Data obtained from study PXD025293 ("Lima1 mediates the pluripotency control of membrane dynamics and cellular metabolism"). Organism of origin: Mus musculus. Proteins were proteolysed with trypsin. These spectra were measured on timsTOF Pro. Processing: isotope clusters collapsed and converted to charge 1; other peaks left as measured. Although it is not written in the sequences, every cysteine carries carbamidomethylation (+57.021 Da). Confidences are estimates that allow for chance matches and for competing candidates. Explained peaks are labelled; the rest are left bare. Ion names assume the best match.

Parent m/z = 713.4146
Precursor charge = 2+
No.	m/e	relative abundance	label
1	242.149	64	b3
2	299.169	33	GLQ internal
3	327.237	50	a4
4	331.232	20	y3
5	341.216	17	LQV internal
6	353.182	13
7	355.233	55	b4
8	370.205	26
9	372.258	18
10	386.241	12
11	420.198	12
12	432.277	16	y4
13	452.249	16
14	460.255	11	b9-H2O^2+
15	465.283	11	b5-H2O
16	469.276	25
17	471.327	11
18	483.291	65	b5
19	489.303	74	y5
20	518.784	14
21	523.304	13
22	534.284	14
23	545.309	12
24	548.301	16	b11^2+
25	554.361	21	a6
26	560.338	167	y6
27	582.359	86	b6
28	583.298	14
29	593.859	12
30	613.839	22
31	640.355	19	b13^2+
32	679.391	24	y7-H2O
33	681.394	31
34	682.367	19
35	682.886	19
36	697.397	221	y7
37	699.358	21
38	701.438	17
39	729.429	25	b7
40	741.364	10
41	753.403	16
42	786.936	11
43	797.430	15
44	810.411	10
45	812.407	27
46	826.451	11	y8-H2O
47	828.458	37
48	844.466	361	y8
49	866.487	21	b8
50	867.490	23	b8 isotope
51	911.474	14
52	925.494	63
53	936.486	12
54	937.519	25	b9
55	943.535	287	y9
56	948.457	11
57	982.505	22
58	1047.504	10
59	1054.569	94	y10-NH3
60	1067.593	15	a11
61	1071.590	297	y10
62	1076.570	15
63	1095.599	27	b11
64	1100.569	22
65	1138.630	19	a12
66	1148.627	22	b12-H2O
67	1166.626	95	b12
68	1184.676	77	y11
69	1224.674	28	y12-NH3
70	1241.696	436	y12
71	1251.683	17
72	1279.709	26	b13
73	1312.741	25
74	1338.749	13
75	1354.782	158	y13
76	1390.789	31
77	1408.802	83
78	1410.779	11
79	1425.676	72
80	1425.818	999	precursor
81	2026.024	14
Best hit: ALGLQVFHAGTALK - 0.99
PTMs: none | Molecular formula: C66H108N18O17 | Precursor error: +0.5 ppm | Matched intensity: 82% | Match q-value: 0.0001 | Precursor neutral mass: 1424.815 Da | Cleavage: one end was not made by the enzyme